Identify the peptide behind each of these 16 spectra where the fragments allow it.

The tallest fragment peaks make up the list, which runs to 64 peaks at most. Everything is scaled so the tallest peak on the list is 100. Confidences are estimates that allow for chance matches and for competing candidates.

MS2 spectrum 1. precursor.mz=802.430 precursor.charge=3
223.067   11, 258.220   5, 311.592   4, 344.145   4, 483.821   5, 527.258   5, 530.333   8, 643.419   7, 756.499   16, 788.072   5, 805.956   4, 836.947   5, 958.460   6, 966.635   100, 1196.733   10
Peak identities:
ion	m/z
y8++	483.82
b4-H2O	527.26
y4	530.33
y5	643.42
y6	756.50
y8	966.64
y10	1196.73
Possible identities:
  EWKTPGFEYATEPIILELLR, probability 90%
Modified residues: none; Molecular formula: C114H173N25O32; Calculated mass: 2404.2678 Da; Intensity explained: 77%; Residues the ladder does not order: E1-A10, T11-E12, P13-I14, E17-R20

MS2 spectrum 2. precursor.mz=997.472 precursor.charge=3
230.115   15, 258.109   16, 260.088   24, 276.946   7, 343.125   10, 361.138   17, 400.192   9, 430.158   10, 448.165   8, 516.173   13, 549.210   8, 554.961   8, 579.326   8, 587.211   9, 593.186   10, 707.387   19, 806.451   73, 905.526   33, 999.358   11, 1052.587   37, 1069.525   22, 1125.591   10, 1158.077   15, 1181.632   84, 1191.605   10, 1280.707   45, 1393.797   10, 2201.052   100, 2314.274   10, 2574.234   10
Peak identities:
ion	m/z
int TQ	230.12
b3-H2O	258.11
int SGD	260.09
int TSGD	361.14
b5-H2O	430.16
b5	448.17
b6	549.21
y4	579.33
y5	707.39
y6	806.45
y7	905.53
y8	1052.59
y9	1181.63
y10	1280.71
y11	1393.80
y19	2201.05
Possible identities:
  STSGDTQLGGTDM(ox)DNTLVEFVVQEFRK, probability 90%
Modified residues: oxidation on M13; Molecular formula: C126H200N34O48S; Calculated mass: 2989.3975 Da; Intensity explained: 77%; Residues the ladder does not order: S1-D5, Q7-L8, G9-T16, E24-K27

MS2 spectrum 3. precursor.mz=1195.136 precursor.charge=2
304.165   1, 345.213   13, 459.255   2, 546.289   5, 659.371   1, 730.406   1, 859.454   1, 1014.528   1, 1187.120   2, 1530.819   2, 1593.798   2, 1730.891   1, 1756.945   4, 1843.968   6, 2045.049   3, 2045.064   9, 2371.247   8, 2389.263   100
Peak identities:
ion	m/z
b3	304.17
y3	345.21
y4	459.26
y5	546.29
y6	659.37
y7	730.41
y8	859.45
b18-NH3++	1014.53
b13	1530.82
b15	1730.89
y15	1756.95
b16	1843.97
b18	2045.05
parent	2389.26
Possible identities:
  VGFLTDKELREIEEAISNPTK, probability 90%
Modified residues: none; Molecular formula: C105H173N27O36; Calculated mass: 2388.2537 Da; Intensity explained: 87%; Residues the ladder does not order: V1-F3, L4-D6, K7-E13, P19-K21

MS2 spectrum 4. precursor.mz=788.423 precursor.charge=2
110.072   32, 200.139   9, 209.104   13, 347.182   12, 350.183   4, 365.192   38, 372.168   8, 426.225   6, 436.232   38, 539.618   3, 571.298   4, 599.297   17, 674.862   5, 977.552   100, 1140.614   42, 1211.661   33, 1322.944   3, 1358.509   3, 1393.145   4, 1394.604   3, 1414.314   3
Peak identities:
ion	m/z
immonium H	110.07
a2	200.14
int HA	209.10
b3-H2O	347.18
b3	365.19
int HAY	372.17
y4	426.23
b4	436.23
a5	571.30
b5	599.30
y12++	674.86
y9	977.55
y10	1140.61
y11	1211.66
Possible identities:
  NIHAYPILVEGHGR, probability 90%
Modified residues: none; Molecular formula: C71H110N22O19; Calculated mass: 1574.8318 Da; Intensity explained: 94%; Residues the ladder does not order: N1-I2, P6-E10, G11-R14

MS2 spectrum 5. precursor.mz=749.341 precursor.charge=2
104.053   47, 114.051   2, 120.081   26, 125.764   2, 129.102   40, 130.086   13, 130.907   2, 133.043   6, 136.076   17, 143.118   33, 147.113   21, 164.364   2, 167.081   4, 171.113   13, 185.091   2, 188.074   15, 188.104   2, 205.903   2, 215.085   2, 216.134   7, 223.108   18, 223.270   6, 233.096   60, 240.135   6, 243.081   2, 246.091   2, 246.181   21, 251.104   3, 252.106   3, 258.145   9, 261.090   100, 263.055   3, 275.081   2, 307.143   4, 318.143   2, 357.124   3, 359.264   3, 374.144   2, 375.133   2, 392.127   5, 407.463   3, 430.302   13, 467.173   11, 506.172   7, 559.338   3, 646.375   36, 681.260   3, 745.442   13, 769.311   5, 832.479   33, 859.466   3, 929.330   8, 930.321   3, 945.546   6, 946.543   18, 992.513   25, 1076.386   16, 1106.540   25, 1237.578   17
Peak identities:
ion	m/z
immonium M	104.05
y1-H2O	129.10
y1-NH3	130.09
immonium C(cam)	133.04
y1	147.11
a2	233.10
b2-H2O	243.08
int MN	246.09
y2	246.18
b2	261.09
int NC(cam)	275.08
int EMN-H2O	357.12
y3	359.26
int EMN	375.13
b3	392.13
y4	430.30
b4	506.17
y5	559.34
y6	646.38
y7	745.44
y8	832.48
y9	992.51
y10	1106.54
y11	1237.58
Possible identities:
  MEMNC(cam)SVSEAIVK, probability 99%
Modified residues: carbamidomethylation on C5; Molecular formula: C60H104N16O22S3; Calculated mass: 1496.6673 Da; Intensity explained: 65%; Residues the ladder does not order: M1-E2

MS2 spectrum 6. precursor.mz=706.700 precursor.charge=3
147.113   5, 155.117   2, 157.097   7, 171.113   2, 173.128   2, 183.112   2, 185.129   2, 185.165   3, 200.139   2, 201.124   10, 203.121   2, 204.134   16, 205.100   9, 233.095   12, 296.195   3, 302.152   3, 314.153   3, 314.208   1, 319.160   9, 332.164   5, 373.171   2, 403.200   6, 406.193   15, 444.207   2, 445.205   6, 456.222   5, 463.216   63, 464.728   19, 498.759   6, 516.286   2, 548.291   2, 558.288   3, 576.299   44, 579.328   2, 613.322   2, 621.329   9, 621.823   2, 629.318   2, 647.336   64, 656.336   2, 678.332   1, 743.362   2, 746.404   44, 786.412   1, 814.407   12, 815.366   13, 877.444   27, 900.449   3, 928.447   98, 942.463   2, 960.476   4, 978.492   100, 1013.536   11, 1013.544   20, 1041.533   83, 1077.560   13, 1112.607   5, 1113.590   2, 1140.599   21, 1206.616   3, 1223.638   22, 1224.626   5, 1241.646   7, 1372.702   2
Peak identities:
ion	m/z
y1	147.11
int VA	171.11
a2	173.13
b2-H2O	183.11
int AL	185.13
b2	201.12
y2	204.13
int TM-CO	205.10
int TM	233.10
int LVT-H2O	296.20
int MVA	302.15
int VTM-H2O	314.15
int LVT	314.21
y3	319.16
int VTM	332.16
int LGSD	373.17
int TMVA	403.20
y4	406.19
y5-H2O	445.21
int SRPD	456.22
y5	463.22
b9++	464.73
y6-H2O	558.29
y6	576.30
b12++	621.33
y7	647.34
b6	656.34
b13-NH3++	678.33
b7	743.36
y8	746.40
a8	786.41
b8	814.41
y9	877.44
a9	900.45
b9	928.45
y10-H2O	960.48
y10	978.49
a10	1013.54
b10	1041.53
y11	1077.56
a11	1112.61
b11	1140.60
b12-H2O	1223.64
b12-NH3	1224.63
b12	1241.65
Possible identities:
  LSSRPDSANLVTMVALGSDGK, probability 99%
Modified residues: none; Molecular formula: C88H152N26O32S; Calculated mass: 2117.0787 Da; Intensity explained: 91%; Residues the ladder does not order: L1-S2, S3-D6

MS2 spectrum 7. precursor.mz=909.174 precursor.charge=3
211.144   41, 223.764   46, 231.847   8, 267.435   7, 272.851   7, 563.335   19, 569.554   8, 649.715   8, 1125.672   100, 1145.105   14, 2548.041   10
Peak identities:
ion	m/z
int LP	211.14
y10++	563.34
y10	1125.67
y20++	1145.11
Possible identities:
  LLPLVESEETYVQVPIEIAERLGK, probability 60%

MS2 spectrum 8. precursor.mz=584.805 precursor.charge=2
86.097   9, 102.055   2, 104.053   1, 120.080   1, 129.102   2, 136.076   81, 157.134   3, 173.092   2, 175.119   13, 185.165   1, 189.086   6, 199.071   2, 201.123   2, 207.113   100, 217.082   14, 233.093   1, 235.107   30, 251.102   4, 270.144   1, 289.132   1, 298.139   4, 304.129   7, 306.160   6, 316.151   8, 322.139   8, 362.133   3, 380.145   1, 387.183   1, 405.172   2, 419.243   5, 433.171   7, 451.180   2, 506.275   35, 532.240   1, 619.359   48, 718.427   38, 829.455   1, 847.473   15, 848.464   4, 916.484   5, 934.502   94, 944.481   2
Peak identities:
ion	m/z
immonium L/I	86.10
immonium E	102.06
immonium M	104.05
immonium Y	136.08
y1	175.12
int SE-CO	189.09
int SE-H2O	199.07
int LS	201.12
a2	207.11
int SE	217.08
int YS-H2O	233.09
b2	235.11
int YS	251.10
y2-NH3	289.13
int SEV-H2O	298.14
b3-H2O	304.13
y2	306.16
int SEV	316.15
b3	322.14
int YSE-H2O	362.13
int YSE	380.15
y3	419.24
b4-H2O	433.17
b4	451.18
y4	506.28
b5-H2O	532.24
y5	619.36
y6	718.43
y7-H2O	829.46
y7	847.47
y8-H2O	916.48
y8	934.50
Possible identities:
  AYSEVLSLMR, probability 99%
Modified residues: none; Molecular formula: C51H85N13O16S; Calculated mass: 1167.5958 Da; Intensity explained: 97%; Residues the ladder does not order: A1-Y2

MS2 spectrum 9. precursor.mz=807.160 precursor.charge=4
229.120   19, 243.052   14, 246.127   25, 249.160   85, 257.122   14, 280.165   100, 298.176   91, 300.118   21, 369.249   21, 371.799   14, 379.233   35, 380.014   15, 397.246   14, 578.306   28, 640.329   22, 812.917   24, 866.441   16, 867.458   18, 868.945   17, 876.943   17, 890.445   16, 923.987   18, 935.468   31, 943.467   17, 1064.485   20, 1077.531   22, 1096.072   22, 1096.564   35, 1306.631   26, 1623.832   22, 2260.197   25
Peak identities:
ion	m/z
a2	249.16
int PDS	300.12
y5	578.31
y15++	868.95
y8	935.47
y9	1064.49
b9	1077.53
y11	1306.63
y14	1623.83
Possible identities:
  IYM(ox)SQNKPVPDSIIGFLNKEDEIGFQAR, probability 90%
Modified residues: oxidation on M3; Molecular formula: C144H225N37O45S; Calculated mass: 3224.6176 Da; Intensity explained: 31%; Residues the ladder does not order: I1-V9, P10-I13, G15-L17, N18-K19, D21-I23, G24-R28

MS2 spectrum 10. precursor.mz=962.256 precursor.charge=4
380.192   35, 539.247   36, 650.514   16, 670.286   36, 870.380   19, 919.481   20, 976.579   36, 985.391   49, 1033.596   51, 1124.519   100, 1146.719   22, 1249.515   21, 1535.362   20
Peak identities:
ion	m/z
b3	380.19
y4	539.25
y5	670.29
b9	976.58
y8	985.39
b10	1033.60
y10	1249.52
Possible identities:
  EHLLALSVLGIQQLVLVQNKADLTTYDEAMDNYK, probability 60%

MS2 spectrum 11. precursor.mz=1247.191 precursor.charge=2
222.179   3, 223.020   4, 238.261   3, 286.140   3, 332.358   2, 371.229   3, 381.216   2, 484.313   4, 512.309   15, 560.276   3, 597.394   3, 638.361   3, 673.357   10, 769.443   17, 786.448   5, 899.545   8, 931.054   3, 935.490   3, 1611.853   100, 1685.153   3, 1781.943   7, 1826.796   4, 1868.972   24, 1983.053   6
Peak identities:
ion	m/z
int EGV	286.14
int LSGI	371.23
a5	484.31
b5	512.31
y5	560.28
y6	673.36
b8	769.44
y7	786.45
y8	899.55
y14	1611.85
y16	1781.94
y17	1868.97
Possible identities:
  LLEGVLSGIPNEC(cam)LVIIISNSPR, probability 90%
Modified residues: carbamidomethylation on C13; Molecular formula: C110H189N29O34S; Calculated mass: 2492.3672 Da; Intensity explained: 84%; Residues the ladder does not order: L1-V5, P10-V15, S19-R23

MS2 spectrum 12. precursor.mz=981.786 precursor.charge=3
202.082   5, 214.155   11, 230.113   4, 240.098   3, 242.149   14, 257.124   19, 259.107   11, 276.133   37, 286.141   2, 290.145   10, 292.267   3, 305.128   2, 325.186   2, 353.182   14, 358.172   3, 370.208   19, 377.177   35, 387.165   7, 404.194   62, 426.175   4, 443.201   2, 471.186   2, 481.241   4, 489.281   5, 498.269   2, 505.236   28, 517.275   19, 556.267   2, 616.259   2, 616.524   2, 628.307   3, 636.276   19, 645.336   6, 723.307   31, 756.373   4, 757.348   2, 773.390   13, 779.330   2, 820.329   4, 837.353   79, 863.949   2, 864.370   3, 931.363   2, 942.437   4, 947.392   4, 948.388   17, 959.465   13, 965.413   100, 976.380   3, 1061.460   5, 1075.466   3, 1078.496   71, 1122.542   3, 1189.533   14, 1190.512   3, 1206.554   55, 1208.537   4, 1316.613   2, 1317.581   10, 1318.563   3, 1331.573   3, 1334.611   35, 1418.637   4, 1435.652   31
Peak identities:
ion	m/z
int SN	202.08
int QI-CO	214.16
int QT	230.11
int QI	242.15
int QQ	257.12
b2-NH3	259.11
b2	276.13
y2	290.15
int QTQ	358.17
int QQI	370.21
y3	377.18
b3-NH3	387.17
b3	404.19
int QQW	443.20
a4	489.28
int QQIQ	498.27
y4	505.24
b4	517.28
b5-NH3	628.31
y5	636.28
b5	645.34
y6	723.31
b6-NH3	756.37
b6	773.39
y7-NH3	820.33
y7	837.35
b7-NH3	942.44
y8-H2O	947.39
y8-NH3	948.39
b7	959.47
y8	965.41
y9-NH3	1061.46
y9	1078.50
b8	1122.54
y10-NH3	1189.53
y10	1206.55
y11-H2O	1316.61
y11-NH3	1317.58
y11	1334.61
y12-NH3	1418.64
y12	1435.65
Possible identities:
  FQQIQQWYSNGQTQQLQNSMQSDR, probability 99%
Modified residues: none; Molecular formula: C124H187N39O43S; Calculated mass: 2942.3366 Da; Intensity explained: 92%; Residues the ladder does not order: F1-Q2, S9-Q12, D23-R24

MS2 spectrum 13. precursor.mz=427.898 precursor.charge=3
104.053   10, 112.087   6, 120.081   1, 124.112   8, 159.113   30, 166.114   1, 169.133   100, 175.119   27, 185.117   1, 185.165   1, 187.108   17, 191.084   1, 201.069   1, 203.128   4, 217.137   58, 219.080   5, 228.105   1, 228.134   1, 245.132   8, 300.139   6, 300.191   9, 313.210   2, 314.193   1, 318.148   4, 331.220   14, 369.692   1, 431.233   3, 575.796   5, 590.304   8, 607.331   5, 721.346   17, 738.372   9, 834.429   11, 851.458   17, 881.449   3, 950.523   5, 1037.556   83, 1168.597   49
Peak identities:
ion	m/z
immonium M	104.05
immonium R-NH3	112.09
immonium F	120.08
int SV-CO	159.11
y2++	166.11
y1	175.12
int SV	187.11
int MS-CO	191.08
int MS-H2O	201.07
a2	217.14
int MS	219.08
b2	245.13
int MSV-H2O	300.14
int SVI	300.19
y2-H2O	313.21
y2-NH3	314.19
int MSV	318.15
y2	331.22
y5++	369.69
b4	431.23
y9-H2O++	575.80
y4-NH3	590.30
y4	607.33
y5-NH3	721.35
y5	738.37
y6-NH3	834.43
y6	851.46
y7	950.52
y8	1037.56
y9	1168.60
Possible identities:
  LMSVIMFERR, probability 99%
Modified residues: none; Molecular formula: C56H96N16O14S2; Calculated mass: 1280.6733 Da; Intensity explained: 78%; Residues the ladder does not order: F7-E8

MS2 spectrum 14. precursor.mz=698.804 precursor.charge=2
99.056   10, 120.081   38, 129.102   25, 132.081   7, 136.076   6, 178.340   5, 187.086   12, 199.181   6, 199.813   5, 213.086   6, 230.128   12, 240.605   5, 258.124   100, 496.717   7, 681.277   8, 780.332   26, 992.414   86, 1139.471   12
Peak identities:
ion	m/z
immonium F	120.08
int PD	213.09
a2	230.13
b2	258.12
y8++	496.72
y5	681.28
y6	780.33
y8	992.41
y9	1139.47
Possible identities:
  AWFPDVDEMMR, probability 90%
Modified residues: none; Molecular formula: C62H89N15O18S2; Calculated mass: 1395.5951 Da; Intensity explained: 78%; Residues the ladder does not order: A1-W2, P4-D5, D7-R11

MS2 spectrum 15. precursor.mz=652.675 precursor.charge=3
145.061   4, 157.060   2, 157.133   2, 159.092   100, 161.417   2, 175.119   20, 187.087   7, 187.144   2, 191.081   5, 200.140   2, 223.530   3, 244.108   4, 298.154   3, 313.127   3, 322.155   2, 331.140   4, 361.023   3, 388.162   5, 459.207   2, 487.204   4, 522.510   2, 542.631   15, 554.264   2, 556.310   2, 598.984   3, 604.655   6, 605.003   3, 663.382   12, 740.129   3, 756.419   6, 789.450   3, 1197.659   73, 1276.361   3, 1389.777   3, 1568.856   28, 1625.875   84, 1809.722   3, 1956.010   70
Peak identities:
ion	m/z
b2	145.06
immonium W	159.09
y1	175.12
int GW	244.11
b3-H2O	313.13
b3	331.14
b4	388.16
y14+++	542.63
y15+++	604.66
y11++	663.38
y12++	756.42
y10	1197.66
y13	1568.86
y14	1625.88
parent	1956.01
Possible identities:
  SGWGGWKPEEAERVVLR, probability 90%
Modified residues: none; Molecular formula: C88H134N26O25; Calculated mass: 1955.0013 Da; Intensity explained: 87%; Residues the ladder does not order: S1-G2, P8-L16

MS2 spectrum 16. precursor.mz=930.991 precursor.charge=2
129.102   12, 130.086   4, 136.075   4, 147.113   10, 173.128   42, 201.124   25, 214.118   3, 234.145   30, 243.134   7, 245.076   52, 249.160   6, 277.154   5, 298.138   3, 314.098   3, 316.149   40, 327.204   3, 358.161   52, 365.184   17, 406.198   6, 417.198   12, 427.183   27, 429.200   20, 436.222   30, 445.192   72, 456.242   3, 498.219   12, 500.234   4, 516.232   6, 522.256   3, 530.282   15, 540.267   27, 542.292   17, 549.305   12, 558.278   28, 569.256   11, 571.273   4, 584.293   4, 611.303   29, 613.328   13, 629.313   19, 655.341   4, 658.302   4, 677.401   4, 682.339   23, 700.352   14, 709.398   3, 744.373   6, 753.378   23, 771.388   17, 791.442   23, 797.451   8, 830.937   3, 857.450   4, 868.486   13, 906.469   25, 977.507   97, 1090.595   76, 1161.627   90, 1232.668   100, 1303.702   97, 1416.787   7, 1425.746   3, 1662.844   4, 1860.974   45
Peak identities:
ion	m/z
y1-H2O	129.10
y1-NH3	130.09
y1	147.11
a2	173.13
b2	201.12
int AAA	214.12
y2	234.15
int EL	243.13
int DE	245.08
b3-H2O	298.14
b3	316.15
int LAAA	327.20
int IDE	358.16
y3	365.18
a4	417.20
b4-H2O	427.18
int DELA	429.20
y4	436.22
b4	445.19
a5	530.28
b5-H2O	540.27
y5	549.31
b5	558.28
b6-H2O	611.30
b6	629.31
y6	677.40
b7-H2O	682.34
b7	700.35
b8-H2O	753.38
b8	771.39
y7	791.44
y16++	830.94
y8	906.47
y9	977.51
y10	1090.60
y11	1161.63
y12	1232.67
y13	1303.70
y14	1416.79
b14	1425.75
parent	1860.97
Possible identities:
  SIDELAAAIADNKIAMSK, probability 99%
Modified residues: none; Molecular formula: C79H137N21O28S; Calculated mass: 1859.9663 Da; Intensity explained: 90%; Residues the ladder does not order: S1-I2

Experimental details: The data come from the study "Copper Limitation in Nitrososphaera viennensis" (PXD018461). The sample originates from Nitrososphaera viennensis EN76. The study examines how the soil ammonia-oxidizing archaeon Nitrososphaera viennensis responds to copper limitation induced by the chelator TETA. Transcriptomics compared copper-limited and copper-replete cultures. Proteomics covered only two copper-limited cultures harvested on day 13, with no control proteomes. Biomass filtered, bead-beating lysis, TRIzol protein extraction, methanol/acetone wash, in-solution Lys-C/trypsin digestion, desalting; 0.5 µg peptides on EASY-Spray C18, label-free DDA HCD on Q Exactive Plus. The digesting enzyme was trypsin. Mass spectrometer used: Q Exactive Plus. These are deconvoluted peaks, so an ion of higher charge, the precursor included, can appear at its 1+ m/z.